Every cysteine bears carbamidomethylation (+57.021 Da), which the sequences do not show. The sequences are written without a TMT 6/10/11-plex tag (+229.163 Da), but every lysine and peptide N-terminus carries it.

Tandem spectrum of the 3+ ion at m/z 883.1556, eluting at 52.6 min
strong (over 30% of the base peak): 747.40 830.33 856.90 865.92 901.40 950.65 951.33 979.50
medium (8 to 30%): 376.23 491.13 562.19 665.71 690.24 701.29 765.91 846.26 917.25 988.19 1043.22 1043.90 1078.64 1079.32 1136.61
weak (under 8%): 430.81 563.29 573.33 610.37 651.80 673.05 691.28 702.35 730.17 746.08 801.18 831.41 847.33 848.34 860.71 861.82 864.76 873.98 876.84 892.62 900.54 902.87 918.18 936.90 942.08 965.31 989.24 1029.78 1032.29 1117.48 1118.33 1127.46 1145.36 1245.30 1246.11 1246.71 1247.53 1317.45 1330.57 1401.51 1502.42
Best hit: KSGETALGQAEEAAVGQADK, 99%
Mods: only the fixed ones | Chemical formula: C104[13C]12H194N27[15N]3O39 | Mass error: +0.6 ppm | Cleavages seen: 13 of 19 | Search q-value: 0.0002 | Protein's organism: Mus musculus
Matched peaks:
376.23,y1
491.13,y2
562.19,y3
563.29,y3 M+1
573.33,b7++
665.71,b9++
690.24,y4
691.28,y4 M+1
701.29,b10++
730.17,y5-NH3
747.40,y5
765.91,b11++
830.33,b12++
846.26,y6
847.33,y6 M+1
856.90,b13-H2O++
865.92,b13++
901.40,b14++
917.25,y7
918.18,y7 M+1
951.33,b15++
979.50,b16++
988.19,y8
989.24,y8 M+1
1032.29,b6
1043.22,b17++
1079.32,b18++
1117.48,y9
1118.33,y9 M+1
1136.61,b19++
1145.36,b7
1317.45,y11
1330.57,b9

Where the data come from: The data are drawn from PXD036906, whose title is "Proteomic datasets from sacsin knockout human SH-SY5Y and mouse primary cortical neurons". The sample originates from Mus musculus. The protease here was trypsin. Fragmentation by CID. Fragment masses are of low resolution, good to about 0.5 m/z.